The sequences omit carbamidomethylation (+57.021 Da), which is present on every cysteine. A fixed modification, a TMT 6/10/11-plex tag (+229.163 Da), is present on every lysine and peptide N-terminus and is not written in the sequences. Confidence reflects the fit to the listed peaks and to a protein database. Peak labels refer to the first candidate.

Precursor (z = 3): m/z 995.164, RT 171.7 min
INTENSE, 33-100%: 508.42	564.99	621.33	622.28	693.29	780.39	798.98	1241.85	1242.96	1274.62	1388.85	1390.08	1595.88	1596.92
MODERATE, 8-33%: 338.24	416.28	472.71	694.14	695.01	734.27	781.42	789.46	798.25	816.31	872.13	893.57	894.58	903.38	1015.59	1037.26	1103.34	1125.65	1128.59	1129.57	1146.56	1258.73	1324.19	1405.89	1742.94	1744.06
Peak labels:
y2: 338.24
y4: 508.42
y6: 693.29
y7: 780.39
y8: 893.57
y10: 1125.65
y14: 1595.88
y14++: 798.25
y15: 1742.94
y15++: 872.13
b4: 734.27
b5++: 416.28
b7: 1015.59
b8: 1128.59
b8++: 564.99
b9: 1241.85
b10: 1388.85
b10++: 695.01
b18++: 1146.56
y14-H2O++: 789.46
b16-H2O++: 1037.26
y6 iso1: 694.14
y7 iso1: 781.42
y8 iso1: 894.58
b9 iso1: 1242.96
y14 iso1: 1596.92
Putative peptide: ETCNPLALLFPEDETMLSANAVYR [99%]
PTMs: only the fixed ones; Monoisotopic mass: 2982.4670 Da; Intensity explained: 68%; Bonds covered: 12 of 23; From protein: Narbonolide/10-deoxymethynolide synthase PikA1 (PAPYR_8948, A0ABQ8U9J5); Residues: 4246-4269; Organism: Paratrimastix pyriformis; Neutral mass: 2982.470 Da; Order not fixed by the main ion series: E1-N4, L6-A7, P11-E14, T15-M16, A19-N20, A21-V22, Y23-R24

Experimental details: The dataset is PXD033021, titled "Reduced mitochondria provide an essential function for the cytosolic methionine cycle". The biological material was derived from Paratrimastix pyriformis. The sample: material: cells; tmt channels: differential centrifugation subcellular fractions (LOPIT). enzyme=trypsin. Recorded with CID fragmentation (instrument: Orbitrap Fusion). Expect fragment mass errors of up to 0.5 m/z.